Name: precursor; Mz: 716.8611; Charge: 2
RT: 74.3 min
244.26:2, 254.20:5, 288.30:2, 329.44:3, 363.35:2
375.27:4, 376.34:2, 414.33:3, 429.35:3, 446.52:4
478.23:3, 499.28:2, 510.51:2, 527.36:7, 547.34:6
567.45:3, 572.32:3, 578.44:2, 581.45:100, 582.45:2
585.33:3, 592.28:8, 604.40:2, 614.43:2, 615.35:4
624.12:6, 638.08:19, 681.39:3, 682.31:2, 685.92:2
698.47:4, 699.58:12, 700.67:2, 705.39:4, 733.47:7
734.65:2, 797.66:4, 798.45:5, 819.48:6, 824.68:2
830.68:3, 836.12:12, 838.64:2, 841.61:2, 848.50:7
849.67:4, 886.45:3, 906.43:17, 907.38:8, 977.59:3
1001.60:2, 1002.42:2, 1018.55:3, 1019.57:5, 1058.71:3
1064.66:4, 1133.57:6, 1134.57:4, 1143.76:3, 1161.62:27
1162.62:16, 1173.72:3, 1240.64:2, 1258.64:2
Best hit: GTLPSEDWTASLR
Estimated confidence: 0.99
PTMs: none
Formula: C62H97N17O22
Explained intensity: 55%
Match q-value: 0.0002
Source protein: Lipoprotein (MXAN_6367, Q1CYN2)
Position in protein: 153-165
Observed mass: 1431.708 Da
Peaks accounted for:
mz,ion
288.30,y2
375.27,y3
547.34,y5
733.47,y6
848.50,y7
977.59,y8
1064.66,y9
1161.62,y10
581.45,y10^2
638.08,y11^2
585.33,b6
886.45,b8
1258.64,b12
429.35,y4-NH3
254.20,b3-H2O
1240.64,b12-H2O
244.26,a3
734.65,y6 isotope
849.67,y7 isotope
1162.62,y10 isotope

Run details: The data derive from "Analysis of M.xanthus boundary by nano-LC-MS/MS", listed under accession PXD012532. Sample organism: Myxococcus xanthus DK 1622. Colony cells at interaction zone scraped from CTT agar, sonicated in PBS, reduced/alkylated, filter desalted, trypsin in-solution digest, ZipTip C18; nano-LC C18 (Reprosil) 120 min gradient, LTQ Orbitrap Velos Pro, DDA top10 CID. The sample: strain: DK1622; material: colony cells from interaction zone; medium: CTT agar (1.5%); pairing: wild type with wild type (non-boundary); genotype: wild type. Digestion of the proteins employed trypsin. Spectra were recorded on LTQ Orbitrap Velos using CID fragmentation. Expect fragment mass errors of up to 0.5 m/z.